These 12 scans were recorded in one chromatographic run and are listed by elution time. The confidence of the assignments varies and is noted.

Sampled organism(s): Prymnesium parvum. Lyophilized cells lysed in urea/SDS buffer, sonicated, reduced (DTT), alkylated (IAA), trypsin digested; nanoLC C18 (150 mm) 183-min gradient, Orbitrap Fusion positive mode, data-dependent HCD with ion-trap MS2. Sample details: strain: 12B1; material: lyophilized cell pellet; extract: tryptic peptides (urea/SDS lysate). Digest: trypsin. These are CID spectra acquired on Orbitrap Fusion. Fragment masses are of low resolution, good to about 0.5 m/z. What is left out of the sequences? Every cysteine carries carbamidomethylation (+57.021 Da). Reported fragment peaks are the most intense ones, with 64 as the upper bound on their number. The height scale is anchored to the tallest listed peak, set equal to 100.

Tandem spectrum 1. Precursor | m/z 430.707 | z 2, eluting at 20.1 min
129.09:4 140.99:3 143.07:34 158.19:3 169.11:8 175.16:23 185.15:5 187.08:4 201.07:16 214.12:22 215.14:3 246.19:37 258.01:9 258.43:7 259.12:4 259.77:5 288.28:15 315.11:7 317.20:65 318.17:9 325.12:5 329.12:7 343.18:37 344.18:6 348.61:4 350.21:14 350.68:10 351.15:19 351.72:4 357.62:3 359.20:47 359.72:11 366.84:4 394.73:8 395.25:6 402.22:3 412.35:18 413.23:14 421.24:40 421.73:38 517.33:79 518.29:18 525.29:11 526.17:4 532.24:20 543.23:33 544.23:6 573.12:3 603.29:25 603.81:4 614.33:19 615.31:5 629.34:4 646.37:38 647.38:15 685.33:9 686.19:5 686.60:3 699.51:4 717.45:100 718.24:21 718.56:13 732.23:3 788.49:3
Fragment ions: 175.16 (y1); 288.28 (y2); 532.24 (y4); 603.29 (y5); 732.23 (y6); 366.84 (y6++); 395.25 (y7++); 129.09 (b2); 258.01 (b3); 329.12 (b4); 573.12 (b6); 158.19 (y1-NH3); 421.24 (prec-H2O++)
Best hit: AGEADELR, probability 90%

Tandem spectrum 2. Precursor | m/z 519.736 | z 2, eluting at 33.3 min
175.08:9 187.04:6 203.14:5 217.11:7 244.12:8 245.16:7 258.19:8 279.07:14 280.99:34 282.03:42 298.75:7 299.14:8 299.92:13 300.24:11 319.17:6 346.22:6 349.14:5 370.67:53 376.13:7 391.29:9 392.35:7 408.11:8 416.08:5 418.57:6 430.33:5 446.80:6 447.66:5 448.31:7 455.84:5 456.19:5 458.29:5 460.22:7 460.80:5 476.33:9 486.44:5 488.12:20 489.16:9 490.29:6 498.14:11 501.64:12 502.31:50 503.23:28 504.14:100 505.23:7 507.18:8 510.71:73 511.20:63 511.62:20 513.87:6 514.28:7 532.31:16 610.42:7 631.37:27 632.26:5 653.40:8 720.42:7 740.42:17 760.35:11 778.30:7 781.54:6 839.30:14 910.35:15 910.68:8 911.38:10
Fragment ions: 175.08 (y1); 319.17 (y3); 532.31 (y6); 631.37 (y7); 760.35 (y8); 279.07 (b2); 408.11 (b3); 507.18 (b4); 720.42 (b7); 244.12 (y2-H2O); 458.29 (y5-NH3); 514.28 (y6-H2O); 510.71 (prec-H2O++); 632.26 (y7 13C)
Best hit: M[+15.9949]MEVGGVGSR, probability 75%; else MM[+15.9949]EVGGVGSR, probability 25%
Localization is not certain.

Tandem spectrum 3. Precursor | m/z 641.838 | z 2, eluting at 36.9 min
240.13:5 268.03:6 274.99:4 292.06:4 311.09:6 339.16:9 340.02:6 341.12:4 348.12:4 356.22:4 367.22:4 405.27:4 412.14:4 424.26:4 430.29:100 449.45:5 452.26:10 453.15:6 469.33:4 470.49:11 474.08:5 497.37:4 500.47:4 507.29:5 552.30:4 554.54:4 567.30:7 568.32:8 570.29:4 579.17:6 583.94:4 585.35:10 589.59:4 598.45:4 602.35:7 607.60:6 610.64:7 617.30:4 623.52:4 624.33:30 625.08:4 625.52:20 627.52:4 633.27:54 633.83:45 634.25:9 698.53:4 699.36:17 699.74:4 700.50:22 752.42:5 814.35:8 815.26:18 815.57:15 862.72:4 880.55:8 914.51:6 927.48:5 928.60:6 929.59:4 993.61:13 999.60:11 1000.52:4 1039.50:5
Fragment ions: 602.35 (y5); 699.36 (y6); 814.35 (y7); 927.48 (y8); 356.22 (b4); 469.33 (b5); 585.35 (y5-NH3); 268.03 (b3-NH3); 339.16 (b4-NH3); 452.26 (b5-NH3); 567.30 (b6-NH3); 633.27 (prec-H2O++)
Best hit: QGVALDPQQQAK, probability 90%

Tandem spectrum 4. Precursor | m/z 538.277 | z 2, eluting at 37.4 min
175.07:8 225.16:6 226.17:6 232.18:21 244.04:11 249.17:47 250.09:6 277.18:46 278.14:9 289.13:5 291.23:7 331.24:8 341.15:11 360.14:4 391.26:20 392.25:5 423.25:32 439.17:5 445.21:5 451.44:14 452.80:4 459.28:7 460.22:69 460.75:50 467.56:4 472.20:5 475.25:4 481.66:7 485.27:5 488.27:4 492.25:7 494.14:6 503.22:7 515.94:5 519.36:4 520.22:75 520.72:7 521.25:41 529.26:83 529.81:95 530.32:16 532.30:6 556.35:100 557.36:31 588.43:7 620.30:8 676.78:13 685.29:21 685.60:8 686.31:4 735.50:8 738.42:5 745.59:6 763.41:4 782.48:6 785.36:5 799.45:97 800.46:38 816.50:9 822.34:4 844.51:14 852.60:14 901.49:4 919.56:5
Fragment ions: 175.07 (y1); 232.18 (y2); 331.24 (y3); 459.28 (y4); 556.35 (y5); 685.29 (y6); 799.45 (y7); 277.18 (b2); 391.26 (b3); 520.22 (b4); 844.51 (b7); 901.49 (b8); 782.48 (y7-NH3); 503.22 (b4-NH3); 249.17 (a2); 492.25 (a4); 816.50 (a7); 529.26 (prec-H2O++); 392.25 (b3 13C); 557.36 (y5 13C); 800.46 (y7 13C)
Best hit: IYNEPQVGR, probability 99%

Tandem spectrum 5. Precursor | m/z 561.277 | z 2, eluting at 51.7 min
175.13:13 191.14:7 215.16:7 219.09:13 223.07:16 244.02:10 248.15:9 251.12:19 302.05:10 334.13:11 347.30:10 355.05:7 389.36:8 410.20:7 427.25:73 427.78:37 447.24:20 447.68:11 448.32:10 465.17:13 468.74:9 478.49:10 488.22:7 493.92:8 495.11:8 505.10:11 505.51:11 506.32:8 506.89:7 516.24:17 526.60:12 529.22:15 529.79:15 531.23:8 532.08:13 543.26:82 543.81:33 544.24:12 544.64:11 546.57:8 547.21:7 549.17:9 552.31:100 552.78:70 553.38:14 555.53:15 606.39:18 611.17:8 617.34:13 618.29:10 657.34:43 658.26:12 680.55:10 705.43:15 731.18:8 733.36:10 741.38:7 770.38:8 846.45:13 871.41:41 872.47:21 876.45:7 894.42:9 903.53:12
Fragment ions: 248.15 (y2); 347.30 (y3); 657.34 (y5); 770.38 (y6); 871.41 (y7); 251.12 (b2); 465.17 (b4); 334.13 (b3-H2O); 447.24 (b4-H2O); 223.07 (a2); 552.31 (prec-H2O++); 658.26 (y5 13C); 872.47 (y7 13C)
Best hit: YSTIYM[+15.9949]VTK, probability 99%

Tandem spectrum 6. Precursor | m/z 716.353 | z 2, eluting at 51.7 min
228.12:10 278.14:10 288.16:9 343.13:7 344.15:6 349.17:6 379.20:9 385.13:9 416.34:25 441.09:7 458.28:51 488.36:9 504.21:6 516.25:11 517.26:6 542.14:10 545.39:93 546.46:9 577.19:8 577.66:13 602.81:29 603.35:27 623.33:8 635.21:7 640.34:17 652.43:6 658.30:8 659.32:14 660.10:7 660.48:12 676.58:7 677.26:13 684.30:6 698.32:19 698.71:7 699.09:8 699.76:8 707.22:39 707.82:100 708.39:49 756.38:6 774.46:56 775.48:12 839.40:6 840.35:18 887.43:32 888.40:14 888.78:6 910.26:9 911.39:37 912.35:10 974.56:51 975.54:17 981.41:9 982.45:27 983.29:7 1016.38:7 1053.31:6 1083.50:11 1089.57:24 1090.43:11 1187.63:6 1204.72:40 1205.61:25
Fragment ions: 288.16 (y2); 416.34 (y3); 545.39 (y4); 774.46 (y6); 974.56 (y8); 1089.57 (y9); 1204.72 (y10); 602.81 (y10++); 659.32 (y11++); 228.12 (b2); 343.13 (b3); 458.28 (b4); 658.30 (b6); 1016.38 (b9); 756.38 (y6-H2O); 1187.63 (y10-NH3); 441.09 (b4-NH3); 640.34 (b6-H2O); 887.43 (b8 or y7); 707.82 (prec-H2O++); 546.46 (y4 13C); 775.48 (y6 13C); 975.54 (y8 13C); 1090.43 (y9 13C); 1205.61 (y10 13C)
Best hit: NLDDSINDEKLR, probability 99%

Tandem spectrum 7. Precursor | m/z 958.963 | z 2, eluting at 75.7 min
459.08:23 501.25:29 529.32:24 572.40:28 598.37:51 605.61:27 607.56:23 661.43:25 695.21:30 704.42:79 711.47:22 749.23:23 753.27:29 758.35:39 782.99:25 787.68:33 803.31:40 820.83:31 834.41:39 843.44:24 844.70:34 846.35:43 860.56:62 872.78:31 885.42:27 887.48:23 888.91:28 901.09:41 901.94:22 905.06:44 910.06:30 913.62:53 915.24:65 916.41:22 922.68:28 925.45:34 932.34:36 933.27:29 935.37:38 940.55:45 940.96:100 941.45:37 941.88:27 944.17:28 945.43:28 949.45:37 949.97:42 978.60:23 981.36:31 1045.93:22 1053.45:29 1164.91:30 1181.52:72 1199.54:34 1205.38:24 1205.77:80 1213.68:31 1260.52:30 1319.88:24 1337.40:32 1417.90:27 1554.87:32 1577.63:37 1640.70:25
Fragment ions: 704.42 (y6); 803.31 (y7); 860.56 (y8); 1205.77 (y11); 1417.90 (y13); 1577.63 (y14); 1213.68 (b11); 1554.87 (b14); 843.44 (y8-NH3); 695.21 (b6-NH3); 949.97 (prec-H2O++)
Best hit: NPQCLVCGQGVVLETSR, probability 99%

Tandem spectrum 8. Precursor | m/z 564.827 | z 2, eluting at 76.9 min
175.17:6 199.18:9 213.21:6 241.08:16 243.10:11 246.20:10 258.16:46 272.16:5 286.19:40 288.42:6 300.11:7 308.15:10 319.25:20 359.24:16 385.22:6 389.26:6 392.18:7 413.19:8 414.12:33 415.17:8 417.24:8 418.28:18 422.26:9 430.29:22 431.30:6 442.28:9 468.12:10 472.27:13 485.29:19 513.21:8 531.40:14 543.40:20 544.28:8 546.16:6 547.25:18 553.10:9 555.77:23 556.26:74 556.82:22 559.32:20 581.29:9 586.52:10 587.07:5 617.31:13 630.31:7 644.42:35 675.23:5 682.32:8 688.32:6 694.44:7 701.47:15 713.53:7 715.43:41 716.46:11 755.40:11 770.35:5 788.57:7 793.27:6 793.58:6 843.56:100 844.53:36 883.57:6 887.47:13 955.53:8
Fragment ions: 175.17 (y1); 246.20 (y2); 359.24 (y3); 430.29 (y4); 543.40 (y5); 272.16 (y5++); 644.42 (y6); 715.43 (y7); 843.56 (y8); 422.26 (y8++); 286.19 (b2); 414.12 (b3); 485.29 (b4); 770.35 (b7); 883.57 (b8); 682.32 (b6-NH3); 258.16 (a2); 556.26 (prec-H2O++); 415.17 (b3 13C); 431.30 (y4 13C); 544.28 (y5 13C); 716.46 (y7 13C); 844.53 (y8 13C)
Best hit: WVQATLAIAR, probability 99%

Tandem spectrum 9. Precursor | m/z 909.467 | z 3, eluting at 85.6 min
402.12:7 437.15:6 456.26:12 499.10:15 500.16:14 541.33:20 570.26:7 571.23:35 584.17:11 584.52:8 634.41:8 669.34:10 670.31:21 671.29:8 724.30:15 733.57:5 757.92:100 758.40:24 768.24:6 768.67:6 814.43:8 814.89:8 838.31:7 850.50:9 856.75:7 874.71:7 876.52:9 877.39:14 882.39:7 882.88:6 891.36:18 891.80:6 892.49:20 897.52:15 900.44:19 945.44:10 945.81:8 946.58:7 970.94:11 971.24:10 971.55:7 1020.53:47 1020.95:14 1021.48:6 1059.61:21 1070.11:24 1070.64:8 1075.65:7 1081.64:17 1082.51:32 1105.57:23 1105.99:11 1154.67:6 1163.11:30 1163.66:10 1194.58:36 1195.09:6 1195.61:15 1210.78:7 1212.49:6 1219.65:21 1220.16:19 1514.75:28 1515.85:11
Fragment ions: 634.41 (y6); 733.57 (y7); 945.44 (y9); 1059.61 (y10); 1514.75 (y14); 757.92 (y14++); 814.43 (y15++); 970.94 (y18++); 1020.53 (y19++); 1070.11 (y20++); 1105.57 (y21++); 1163.11 (y22++); 1219.65 (y23++); 402.12 (b3); 1212.49 (b11); 891.36 (b16++); 1210.78 (y23-H2O++); 499.10 (b4-H2O); 570.26 (b5-H2O); 571.23 (b5-NH3); 669.34 (b6-H2O); 670.31 (b6-NH3); 768.24 (b7-H2O); 1081.64 (b10-H2O); 1082.51 (b10-NH3); 1194.58 (b11-H2O); 882.39 (b16-H2O++); 671.29 (b6-NH3 13C); 1515.85 (y14 13C)
Best hit: QCIDAVVQNALPETKNPDVVSTTVK, probability 99%

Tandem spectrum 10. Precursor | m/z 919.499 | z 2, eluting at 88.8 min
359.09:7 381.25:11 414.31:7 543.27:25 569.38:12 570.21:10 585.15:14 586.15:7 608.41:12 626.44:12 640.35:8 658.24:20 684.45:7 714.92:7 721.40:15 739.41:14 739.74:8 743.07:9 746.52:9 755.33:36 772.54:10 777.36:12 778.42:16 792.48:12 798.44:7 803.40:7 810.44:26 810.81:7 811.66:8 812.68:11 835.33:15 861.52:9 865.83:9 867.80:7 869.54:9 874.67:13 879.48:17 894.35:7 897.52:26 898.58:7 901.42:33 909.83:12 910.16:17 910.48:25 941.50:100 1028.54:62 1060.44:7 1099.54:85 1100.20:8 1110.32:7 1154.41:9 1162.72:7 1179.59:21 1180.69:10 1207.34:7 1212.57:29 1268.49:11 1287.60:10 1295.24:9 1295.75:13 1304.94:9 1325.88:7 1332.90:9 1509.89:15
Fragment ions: 543.27 (y5); 658.24 (y6); 941.50 (y9); 1028.54 (y10); 1099.54 (y11); 1212.57 (y12); 1325.88 (y13); 1509.89 (y15); 755.33 (y15++); 626.44 (b7); 739.41 (b8); 810.44 (b9); 897.52 (b10); 1180.69 (b13); 1295.75 (b14); 640.35 (y6-H2O); 746.52 (y15-H2O++); 608.41 (b7-H2O); 721.40 (b8-H2O); 792.48 (b9-H2O); 879.48 (b10-H2O); 1162.72 (b13-H2O); 869.54 (a10); 910.48 (prec-H2O++); 898.58 (b10 13C)
Best hit: AGLSPSLIASPSVDAPISR, probability 99%

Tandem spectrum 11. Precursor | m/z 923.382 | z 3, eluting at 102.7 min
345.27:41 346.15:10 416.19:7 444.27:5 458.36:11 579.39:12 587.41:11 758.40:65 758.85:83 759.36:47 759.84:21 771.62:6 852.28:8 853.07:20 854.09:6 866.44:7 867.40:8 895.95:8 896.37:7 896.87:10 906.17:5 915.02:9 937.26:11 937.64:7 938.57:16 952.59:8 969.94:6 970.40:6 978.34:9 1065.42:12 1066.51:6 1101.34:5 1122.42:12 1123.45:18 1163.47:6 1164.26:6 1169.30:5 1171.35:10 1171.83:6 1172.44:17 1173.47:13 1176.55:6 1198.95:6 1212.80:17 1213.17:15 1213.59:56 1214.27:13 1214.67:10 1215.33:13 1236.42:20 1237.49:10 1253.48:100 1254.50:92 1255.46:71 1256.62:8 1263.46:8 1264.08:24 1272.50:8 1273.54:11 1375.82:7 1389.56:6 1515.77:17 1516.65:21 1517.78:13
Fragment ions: 345.27 (y3); 444.27 (y4); 866.44 (y7); 937.64 (y8); 1515.77 (y13); 758.85 (y13++); 852.28 (y15++); 895.95 (y16++); 978.34 (b9); 1065.42 (b10); 1122.42 (b11); 1253.48 (b12); 1212.80 (b22++); 416.19 (b4-NH3); 1236.42 (b12-NH3); 1389.56 (b14-H2O); 1066.51 (b10 13C); 1237.49 (b12-NH3 13C); 1254.50 (b12 13C)
Best hit: AM[+15.9949]VDACNEASGMPGFNYACDFVTPK, probability 90%

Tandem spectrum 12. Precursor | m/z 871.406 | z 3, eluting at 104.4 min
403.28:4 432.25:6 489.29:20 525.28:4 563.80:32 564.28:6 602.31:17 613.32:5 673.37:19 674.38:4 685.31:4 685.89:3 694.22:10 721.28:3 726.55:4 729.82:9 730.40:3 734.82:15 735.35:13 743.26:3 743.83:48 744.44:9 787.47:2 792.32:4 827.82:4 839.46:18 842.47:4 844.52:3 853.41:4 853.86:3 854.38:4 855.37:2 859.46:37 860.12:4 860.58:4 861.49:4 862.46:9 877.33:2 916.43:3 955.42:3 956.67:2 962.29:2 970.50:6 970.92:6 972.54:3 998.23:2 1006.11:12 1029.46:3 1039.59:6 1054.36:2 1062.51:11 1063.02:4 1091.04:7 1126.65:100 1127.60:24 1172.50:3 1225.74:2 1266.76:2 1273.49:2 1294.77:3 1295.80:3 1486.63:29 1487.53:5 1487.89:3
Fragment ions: 432.25 (y4); 489.29 (y5); 602.31 (y6); 673.37 (y7); 859.46 (y8); 972.54 (y9); 1126.65 (y11); 563.80 (y11++); 1225.74 (y12); 613.32 (y12++); 1172.50 (b10); 1273.49 (b11); 694.22 (b12++); 1486.63 (b13); 743.83 (b13++); 792.32 (b14++); 877.33 (b16++); 970.50 (b17++); 1006.11 (b18++); 1062.51 (b19++); 842.47 (y8-NH3); 685.31 (b12-H2O++); 734.82 (b13-H2O++); 674.38 (y7 13C); 1127.60 (y11 13C); 1487.53 (b13 13C)
Best hit: GM[+15.9949]VETDEHWATNVPGIWAIGDAAR, probability 99%